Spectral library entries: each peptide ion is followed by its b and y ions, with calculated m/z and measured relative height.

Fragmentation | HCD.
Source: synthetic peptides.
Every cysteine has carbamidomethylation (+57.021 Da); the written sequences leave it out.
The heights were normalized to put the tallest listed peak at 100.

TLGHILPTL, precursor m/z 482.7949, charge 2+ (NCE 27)
'635.388','100'(b6) '330.202','54'(y3) '132.102','38'(y1) '833.488','32'(b8) '522.303','32'(b5) '366.724','23'(b7(2+))
'233.150','16'(y2) '732.440','15'(b7) '409.219','11'(b4) '417.248','11'(b8(2+)) '750.451','9'(y7) '215.139','9'(b2)
'318.197','5'(b6(2+)) '443.286','3'(y4) '272.160','1'(b3) '863.535','1'(y8)

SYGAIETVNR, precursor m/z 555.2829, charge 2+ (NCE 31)
'859.463','100'(y8) '618.321','62'(y5) '308.124','56'(b3) '731.405','47'(y6) '251.103','30'(b2) '489.278','28'(y4)
'379.161','21'(b4) '802.442','15'(y7) '388.230','7'(y3) '175.119','6'(y1) '289.162','6'(y2) '366.206','3'(y6(2+))
'492.245','2'(b5) '511.767','1'(y9(2+)) '1022.527','1'(y9) '621.288','1'(b6) '401.725','1'(y7(2+)) '430.235','1'(y8(2+))
'309.664','1'(y5(2+))

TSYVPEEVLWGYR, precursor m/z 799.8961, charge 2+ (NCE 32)
'1148.573','100'(y9) '352.150','31'(b3) '574.790','13'(y9(2+)) '922.478','8'(y7) '581.283','8'(y4) '189.087','7'(b2)
'694.367','7'(y5) '395.204','6'(y3) '793.436','6'(y6) '1247.642','5'(y10) '1051.521','5'(y8) '451.219','4'(b4)
'175.119','4'(y1) '1410.705','2'(y11) '338.182','1'(y2) '624.325','1'(y10(2+)) '1497.737','1'(y12) '1018.509','1'(b9)
'548.271','1'(b5) '806.357','1'(b7)

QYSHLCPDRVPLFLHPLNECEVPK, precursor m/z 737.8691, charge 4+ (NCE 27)
'733.864','100'(b12(2+)) '244.166','18'(y2) '543.268','12'(y9(2+)) '1085.530','9'(y9) '886.449','8'(y22(3+)) '863.940','6'(b14(2+))
'147.113','3'(y1) '932.470','3'(b15(2+)) '875.393','3'(y7) '902.437','2'(b22(3+)) '292.129','2'(b2) '798.416','2'(y13(2+))
'611.798','2'(y10(2+)) '846.943','2'(y14(2+)) '343.234','2'(y3) '650.021','2'(y16(3+)) '857.438','2'(y21(3+)) '869.414','1'(b21(3+))
'826.400','1'(b20(3+)) '807.398','1'(b13(2+)) '628.796','1'(b10(2+)) '379.161','1'(b3)

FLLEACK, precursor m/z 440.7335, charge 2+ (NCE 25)
'620.307','100'(y5) '261.160','31'(b2) '507.223','20'(y4) '378.181','14'(y3) '733.391','14'(y6) '307.143','7'(y2)
'310.657','4'(y5(2+)) '374.244','2'(b3) '367.199','2'(y6(2+)) '147.113','2'(y1) '503.286','1'(b4)

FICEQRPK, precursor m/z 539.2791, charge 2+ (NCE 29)
'817.398','100'(y6) '409.203','40'(y6(2+)) '465.745','20'(y7(2+)) '657.368','20'(y5) '261.160','15'(b2) '528.325','14'(y4)
'244.166','6'(y2) '834.393','6'(b6) '930.483','5'(y7) '421.190','5'(b3) '400.267','5'(y3) '550.233','1'(b4)
'417.700','1'(b6(2+)) '147.113','1'(y1) '678.292','1'(b5)